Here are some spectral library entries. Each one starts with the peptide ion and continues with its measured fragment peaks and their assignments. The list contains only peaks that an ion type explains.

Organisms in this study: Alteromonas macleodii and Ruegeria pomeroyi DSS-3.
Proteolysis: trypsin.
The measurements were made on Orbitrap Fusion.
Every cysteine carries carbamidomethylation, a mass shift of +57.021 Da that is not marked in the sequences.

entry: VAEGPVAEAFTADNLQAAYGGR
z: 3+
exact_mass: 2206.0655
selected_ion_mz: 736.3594
mz: [155.081, 169.134, 171.113, 175.119, 197.128, 201.087, 289.161, 452.226, 454.231, 523.262, 594.299, 624.333, 705.329, 722.356, 753.380, 824.406, 835.442, 949.490, 1064.510]
intensity: [0.166, 0.203, 0.358, 0.298, 0.140, 0.136, 0.347, 0.468, 0.160, 0.605, 1.000, 0.144, 0.193, 0.917, 0.164, 0.142, 0.180, 0.138, 0.169]
ann: ["internal GP", "internal PV-CO", "b(2)", "y(1)", "internal PV", "internal AE", "y(3)", "y(4)", "b(5)", "y(5)", "y(6)", "b(7)", "y(7)-NH3", "y(7)", "b(8)", "b(9)", "y(8)", "y(9)", "y(10)"]
How sure: 99%